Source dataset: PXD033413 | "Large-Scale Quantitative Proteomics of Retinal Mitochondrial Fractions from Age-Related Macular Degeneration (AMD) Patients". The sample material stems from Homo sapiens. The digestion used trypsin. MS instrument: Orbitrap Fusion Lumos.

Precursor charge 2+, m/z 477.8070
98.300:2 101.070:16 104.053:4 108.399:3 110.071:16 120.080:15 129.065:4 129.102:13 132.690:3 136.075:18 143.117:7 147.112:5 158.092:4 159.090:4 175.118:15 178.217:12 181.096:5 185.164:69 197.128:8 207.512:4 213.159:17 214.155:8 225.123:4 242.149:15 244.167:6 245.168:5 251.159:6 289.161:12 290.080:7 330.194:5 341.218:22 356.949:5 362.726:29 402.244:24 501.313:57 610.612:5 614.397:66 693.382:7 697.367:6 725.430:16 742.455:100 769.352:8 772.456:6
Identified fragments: 742.455 (y6), 185.164 (a2), 614.397 (y5), 501.313 (y4), 402.244 (y3), 341.218 (b3), 213.159 (b2), 101.070 (immonium Q), 725.430 (y6-NH3), 175.118 (y1), 242.149 (int IQ), 289.161 (y2), 214.155 (int IQ-CO), 251.159 (y4 2+), 158.092 (y1-NH3)
Suggested sequence: VIQIVINR
Posterior probability: 0.99
Mass error: -2.9 ppm
Matched intensity: 67%
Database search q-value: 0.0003
Protein match: AP-2 complex subunit alpha-2 (AP2A2, O94973)
Location: 464-471
Taxon: Homo sapiens
Neutral mass: 953.599 Da
Order taken from the database: V1-I2